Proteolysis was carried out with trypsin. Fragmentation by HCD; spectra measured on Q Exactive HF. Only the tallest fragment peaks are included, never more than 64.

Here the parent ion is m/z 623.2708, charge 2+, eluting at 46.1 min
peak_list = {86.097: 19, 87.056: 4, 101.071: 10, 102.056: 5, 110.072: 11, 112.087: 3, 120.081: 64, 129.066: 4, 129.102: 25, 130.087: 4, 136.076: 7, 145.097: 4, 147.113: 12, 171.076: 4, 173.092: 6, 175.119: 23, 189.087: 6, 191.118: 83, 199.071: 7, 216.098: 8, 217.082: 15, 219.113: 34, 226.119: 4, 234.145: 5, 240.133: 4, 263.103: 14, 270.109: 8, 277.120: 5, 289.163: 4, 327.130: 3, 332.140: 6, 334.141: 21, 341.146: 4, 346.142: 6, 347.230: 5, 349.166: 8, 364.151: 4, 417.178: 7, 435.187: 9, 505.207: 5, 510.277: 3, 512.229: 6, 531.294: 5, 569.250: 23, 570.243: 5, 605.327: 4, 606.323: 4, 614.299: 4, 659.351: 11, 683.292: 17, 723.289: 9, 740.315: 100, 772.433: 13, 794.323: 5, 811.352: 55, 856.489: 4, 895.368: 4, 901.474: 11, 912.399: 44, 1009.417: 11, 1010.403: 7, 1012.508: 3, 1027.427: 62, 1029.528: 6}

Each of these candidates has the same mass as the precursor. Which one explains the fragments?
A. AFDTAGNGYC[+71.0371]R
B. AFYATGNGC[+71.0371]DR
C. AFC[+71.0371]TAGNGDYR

Candidate A: AFDTAGNGYC[+71.0371]R. Matched b and y ion counts: 12 for A, 3 for B and 4 for C.

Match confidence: 0.90
Peak labels:
  175.119 y1 +R
  349.166 y2 +C[+71.0371]
  512.229 y3 +Y
  569.250 y4 +G
  683.292 y5 +N
  740.315 y6 +G
  811.352 y7 +A
  912.399 y8 +T
  1027.427 y9 +D
  219.113 b2 +AF
  334.141 b3 +D
  435.187 b4 +T
  332.140 y2-NH3
  723.289 y6-NH3
  794.323 y7-NH3
  895.368 y8-NH3
  1009.417 y9-H2O
  1010.403 y9-NH3
  505.207 y9-H2O²⁺
  417.178 b4-H2O
  191.118 a2
  101.071 AG-CO internal
  129.066 AG internal
  145.097 TA-CO internal
  173.092 TA internal
  189.087 DT-CO internal
  199.071 DT-H2O internal
  217.082 DT internal
  263.103 FD internal
  346.142 FDT-H2O internal
  364.151 FDT internal
  87.056 Imm-N
  112.087 Imm-R-NH3
  120.081 Imm-F
  136.076 Imm-Y